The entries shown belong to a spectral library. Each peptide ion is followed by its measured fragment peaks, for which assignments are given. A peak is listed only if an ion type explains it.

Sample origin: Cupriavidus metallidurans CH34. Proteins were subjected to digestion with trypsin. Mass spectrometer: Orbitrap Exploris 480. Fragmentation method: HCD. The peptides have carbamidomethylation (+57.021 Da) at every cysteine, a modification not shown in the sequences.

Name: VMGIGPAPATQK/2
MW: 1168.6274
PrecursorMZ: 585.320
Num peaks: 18
129.103 196 y1-H2O
147.113 76 y1
155.082 72 internal GP
169.096 100 internal PA
189.068 82 internal MG
203.121 819 a2
226.119 80 internal GPA
231.115 448 b2
288.137 618 b3
356.701 78 y7^2+
376.216 150 y3
398.203 68 internal PATQ
526.302 89 y5-H2O
544.308 999 y5
615.349 87 y6
712.397 404 y7
769.420 839 y8
939.525 448 y10
Reliability: 99%